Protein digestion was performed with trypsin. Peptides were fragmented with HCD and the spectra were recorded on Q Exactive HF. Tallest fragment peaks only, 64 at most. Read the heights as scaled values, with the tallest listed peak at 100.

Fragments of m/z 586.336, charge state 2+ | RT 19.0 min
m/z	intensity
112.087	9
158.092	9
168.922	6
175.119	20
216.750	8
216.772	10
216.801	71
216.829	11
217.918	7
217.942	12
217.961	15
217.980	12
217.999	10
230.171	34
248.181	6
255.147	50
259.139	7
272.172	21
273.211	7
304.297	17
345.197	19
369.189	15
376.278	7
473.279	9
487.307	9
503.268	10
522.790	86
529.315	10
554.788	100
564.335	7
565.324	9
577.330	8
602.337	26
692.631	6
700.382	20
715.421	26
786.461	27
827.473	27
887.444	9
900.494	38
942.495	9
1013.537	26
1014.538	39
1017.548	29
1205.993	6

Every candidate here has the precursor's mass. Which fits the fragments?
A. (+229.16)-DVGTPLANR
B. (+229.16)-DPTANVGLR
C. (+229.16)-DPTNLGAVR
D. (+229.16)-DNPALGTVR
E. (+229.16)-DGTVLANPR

The answer is E, (+229.16)-DGTVLANPR.

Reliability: 99%
Assignments: imm R-NH3 112.09, y1-NH3 158.09, y1 175.12, tag ion 230.17, y2-NH3 255.15, y2 272.17, b1 345.20, y3-NH3 369.19, b3 503.27, prec-H2O++ 577.33, b4 602.34, b5 715.42, b6 786.46, y8 827.47, b7 900.49